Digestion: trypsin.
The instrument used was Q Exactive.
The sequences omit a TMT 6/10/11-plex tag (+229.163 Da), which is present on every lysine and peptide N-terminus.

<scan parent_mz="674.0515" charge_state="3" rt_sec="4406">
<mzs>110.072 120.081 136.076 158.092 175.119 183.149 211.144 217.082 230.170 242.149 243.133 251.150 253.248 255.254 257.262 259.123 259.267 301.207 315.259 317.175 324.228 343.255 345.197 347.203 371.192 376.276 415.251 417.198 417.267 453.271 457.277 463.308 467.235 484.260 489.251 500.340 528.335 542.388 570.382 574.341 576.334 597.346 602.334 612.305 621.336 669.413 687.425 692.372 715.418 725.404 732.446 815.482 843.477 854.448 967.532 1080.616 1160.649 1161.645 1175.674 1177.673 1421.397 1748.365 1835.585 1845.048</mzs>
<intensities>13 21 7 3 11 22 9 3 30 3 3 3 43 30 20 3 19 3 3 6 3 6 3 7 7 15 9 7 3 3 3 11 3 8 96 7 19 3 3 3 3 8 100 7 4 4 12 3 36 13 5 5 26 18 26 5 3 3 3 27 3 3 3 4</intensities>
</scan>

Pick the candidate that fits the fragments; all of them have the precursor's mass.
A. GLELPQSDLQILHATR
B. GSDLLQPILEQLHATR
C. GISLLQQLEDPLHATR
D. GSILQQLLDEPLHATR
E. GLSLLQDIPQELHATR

B, i.e. GSDLLQPILEQLHATR. Matched b and y ions by option: 4 for A, 13 for B, 4 for C, 4 for D and 5 for E.

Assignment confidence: very high, 99%
Peaks accounted for: 110.07 imm H; 158.09 y1-NH3+; 175.12 y1+; 183.15 internal PI-CO; 211.14 internal PI; 230.17 intact tag; 242.15 internal LQ; 243.13 internal LE; 251.15 internal LH; 324.23 internal PIL; 347.20 y3+; 371.19 internal LEQ; 453.27 internal PILE; 467.24 y4-NH3+; 484.26 y4+; 489.25 b3+; 574.34 a4+; 597.35 y5+; 602.33 b4+; 687.43 a5+; 715.42 b5+; 725.40 y6+; 815.48 a6+; 843.48 b6+; 854.45 y7+; 967.53 y8+; 1080.62 y9+; 1160.65 y10-NH3+; 1161.65 y10-NH3+ M+1; 1177.67 y10+